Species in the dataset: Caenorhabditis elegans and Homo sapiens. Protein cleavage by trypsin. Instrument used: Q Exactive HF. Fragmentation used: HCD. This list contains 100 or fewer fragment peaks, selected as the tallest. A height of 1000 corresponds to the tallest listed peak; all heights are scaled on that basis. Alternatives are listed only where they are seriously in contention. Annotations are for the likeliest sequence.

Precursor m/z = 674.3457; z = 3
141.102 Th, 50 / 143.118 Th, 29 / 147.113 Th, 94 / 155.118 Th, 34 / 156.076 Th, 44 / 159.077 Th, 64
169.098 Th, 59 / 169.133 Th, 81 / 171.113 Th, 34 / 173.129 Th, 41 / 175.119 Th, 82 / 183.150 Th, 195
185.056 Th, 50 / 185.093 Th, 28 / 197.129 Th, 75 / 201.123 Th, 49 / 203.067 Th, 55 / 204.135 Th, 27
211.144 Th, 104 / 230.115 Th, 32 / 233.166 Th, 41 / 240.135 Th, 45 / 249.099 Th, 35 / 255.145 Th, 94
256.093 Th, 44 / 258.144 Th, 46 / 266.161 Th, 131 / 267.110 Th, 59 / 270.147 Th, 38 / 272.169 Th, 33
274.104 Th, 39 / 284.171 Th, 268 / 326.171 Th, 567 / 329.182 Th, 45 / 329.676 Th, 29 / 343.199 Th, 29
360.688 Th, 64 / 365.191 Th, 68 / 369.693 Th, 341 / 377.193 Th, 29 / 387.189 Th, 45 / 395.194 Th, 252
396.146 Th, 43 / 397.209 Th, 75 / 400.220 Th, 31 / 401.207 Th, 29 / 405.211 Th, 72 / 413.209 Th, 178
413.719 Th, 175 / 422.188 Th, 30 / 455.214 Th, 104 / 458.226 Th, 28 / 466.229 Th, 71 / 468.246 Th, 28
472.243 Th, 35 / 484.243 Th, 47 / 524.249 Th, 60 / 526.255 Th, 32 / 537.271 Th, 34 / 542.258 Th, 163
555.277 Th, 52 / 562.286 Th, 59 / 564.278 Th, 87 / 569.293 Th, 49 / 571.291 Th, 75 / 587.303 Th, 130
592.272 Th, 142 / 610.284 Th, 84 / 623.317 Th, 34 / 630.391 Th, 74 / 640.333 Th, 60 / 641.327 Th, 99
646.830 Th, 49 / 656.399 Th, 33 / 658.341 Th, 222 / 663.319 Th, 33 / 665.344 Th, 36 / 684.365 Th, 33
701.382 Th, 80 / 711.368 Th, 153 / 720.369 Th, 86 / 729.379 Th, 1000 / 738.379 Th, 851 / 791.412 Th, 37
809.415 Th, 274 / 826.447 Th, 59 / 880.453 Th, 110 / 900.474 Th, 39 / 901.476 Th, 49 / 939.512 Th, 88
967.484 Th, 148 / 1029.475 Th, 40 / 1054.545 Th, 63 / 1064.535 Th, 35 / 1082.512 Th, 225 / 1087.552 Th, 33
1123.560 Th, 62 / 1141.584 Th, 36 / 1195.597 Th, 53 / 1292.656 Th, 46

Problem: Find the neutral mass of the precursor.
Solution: 2020.015 Da, calculated as (m/z − 1.00728) × 3.

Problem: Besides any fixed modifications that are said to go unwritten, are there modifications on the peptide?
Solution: No modification to report.

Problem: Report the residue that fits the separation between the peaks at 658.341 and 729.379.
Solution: It works out to 71.038, which fits alanine (A) (residue mass 71.037).

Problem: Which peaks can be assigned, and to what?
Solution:
  141.102 internal AP-CO
  143.118 internal VA-CO
  147.113 y1
  159.077 internal SA
  169.098 internal AP
  169.133 internal PV-CO
  171.113 internal VA
  173.129 internal TV-CO
  183.150 internal PL-CO
  185.056 internal DS-H2O
  185.093 b3-H2O++
  197.129 internal PV
  201.123 internal TV
  203.067 internal DS
  211.144 internal PL
  230.115 internal SAA
  240.135 b2-H2O
  249.099 internal EH-H2O
  256.093 internal DSA-H2O
  258.144 b2
  266.161 y2-H2O
  267.110 internal EH
  274.104 internal DSA
  284.171 y2
  326.171 internal PLD
  329.676 b6++
  343.199 internal TVAA
  360.688 y6-H2O++
  365.191 b7++
  369.693 y6++
  387.189 b3
  397.209 internal APLD
  405.211 y7++
  413.719 b8++
  455.214 internal PVEE
  484.243 y9++
  524.249 y4-H2O
  542.258 y4
  555.277 internal PLDSAA
  562.286 b11-H2O++
  569.293 b5-H2O
  571.291 b11++
  587.303 b5
  592.272 internal PVEEH
  623.317 y5-H2O
  640.333 b6-H2O
  641.327 y5
  646.830 y12++
  658.341 b6
  701.382 a7
  711.368 b7-H2O
  720.369 y6-H2O
  729.379 b7
  738.379 y6
  791.412 y7-H2O
  809.415 y7
  880.453 y8
  939.512 b9
  967.484 y9
  1054.545 b10
  1082.512 y10
  1123.560 b11-H2O
  1141.584 b11
  1195.597 y11
  1292.656 y12

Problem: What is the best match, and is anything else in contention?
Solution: KEETVAAPLDSAAPVEEHK
How sure: 0.99
Not ruled out: none in contention

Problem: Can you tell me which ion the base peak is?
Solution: The m/z 729.379 peak is b7, meaning the first 7 residues (KEETVAA), charge 1+.

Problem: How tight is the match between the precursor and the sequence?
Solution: The error is +2.0 ppm relative to the theoretical m/z of 674.3444.

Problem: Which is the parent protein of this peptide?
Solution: 32 kDa GBP (lec-2, Q20684, Caenorhabditis elegans), residues 149 to 167.

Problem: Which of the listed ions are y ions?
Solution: y1, y2, y4, y5, y6, y7, y8, y9, y10, y11 and y12.